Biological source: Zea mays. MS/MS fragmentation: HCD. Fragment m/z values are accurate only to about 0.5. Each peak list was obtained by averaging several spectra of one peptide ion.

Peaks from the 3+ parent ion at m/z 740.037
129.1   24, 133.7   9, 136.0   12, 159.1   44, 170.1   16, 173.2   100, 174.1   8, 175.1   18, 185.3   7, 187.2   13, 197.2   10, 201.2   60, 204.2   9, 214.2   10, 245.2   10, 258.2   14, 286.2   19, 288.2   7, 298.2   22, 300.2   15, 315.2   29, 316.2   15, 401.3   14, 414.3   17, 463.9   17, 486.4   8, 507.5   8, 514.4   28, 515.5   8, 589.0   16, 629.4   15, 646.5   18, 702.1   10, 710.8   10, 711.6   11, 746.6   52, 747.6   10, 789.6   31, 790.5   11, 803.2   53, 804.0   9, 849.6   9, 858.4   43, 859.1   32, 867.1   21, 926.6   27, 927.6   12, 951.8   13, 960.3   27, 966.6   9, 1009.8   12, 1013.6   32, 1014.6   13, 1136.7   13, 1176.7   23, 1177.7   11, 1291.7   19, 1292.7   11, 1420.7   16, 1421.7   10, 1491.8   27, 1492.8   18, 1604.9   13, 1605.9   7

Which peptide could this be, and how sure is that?
SIVWQIAEDYSHC(+57.02)DILLR (prob. 0.99)

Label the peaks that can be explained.
175.1 is y1; 288.2 is y2; 401.3 is y3; 514.4 is y4; 629.4 is y5; 315.2 is y5++; 789.6 is y6; 926.6 is y7; 463.9 is y7++; 1013.6 is y8; 507.5 is y8++; 1176.7 is y9; 589.0 is y9++; 1291.7 is y10; 646.5 is y10++; 1420.7 is y11; 710.8 is y11++; 1491.8 is y12; 746.6 is y12++; 1604.9 is y13; 803.2 is y13++; 867.1 is y14++; 960.3 is y15++; 1009.8 is y16++; 201.2 is b2; 300.2 is b3; 486.4 is b4; 702.1 is y11-H2O++; 173.2 is a2; 159.1 is imm W; 515.5 is y4 13C; 790.5 is y6 13C; 1014.6 is y8 13C; 1177.7 is y9 13C; 1421.7 is y11 13C; 1492.8 is y12 13C; 1605.9 is y13 13C

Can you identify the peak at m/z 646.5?
The signal at m/z 646.5 corresponds to y10++, namely the last 10 residues (DYSHCDILLR), charge 2+.